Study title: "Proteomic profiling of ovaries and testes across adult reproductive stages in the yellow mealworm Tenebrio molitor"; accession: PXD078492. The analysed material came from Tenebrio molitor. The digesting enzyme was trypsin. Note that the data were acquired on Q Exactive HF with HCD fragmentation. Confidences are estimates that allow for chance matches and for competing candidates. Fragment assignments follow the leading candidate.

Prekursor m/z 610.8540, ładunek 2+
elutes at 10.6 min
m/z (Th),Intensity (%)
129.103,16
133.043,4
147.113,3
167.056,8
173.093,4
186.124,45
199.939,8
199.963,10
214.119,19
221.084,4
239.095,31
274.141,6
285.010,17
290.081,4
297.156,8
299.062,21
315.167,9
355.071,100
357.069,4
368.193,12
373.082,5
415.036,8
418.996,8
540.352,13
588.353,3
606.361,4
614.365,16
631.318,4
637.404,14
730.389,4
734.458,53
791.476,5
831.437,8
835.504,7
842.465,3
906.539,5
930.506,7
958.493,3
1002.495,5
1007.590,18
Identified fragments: 734.458 y7+; 186.124 a2+; 214.119 b2+; 1007.590 y10+; 129.103 y1-H2O+; 637.404 y6+; 540.352 y5+; 368.193 b4-H2O+; 315.167 b3+; 297.156 b3-H2O+; 835.504 y8+; 274.141 internal TAT; 906.539 y9+; 588.353 internal PPPPAK; 147.113 y1+
Potential peptides:
  (cam)-GVTATPPPPAKK | 70%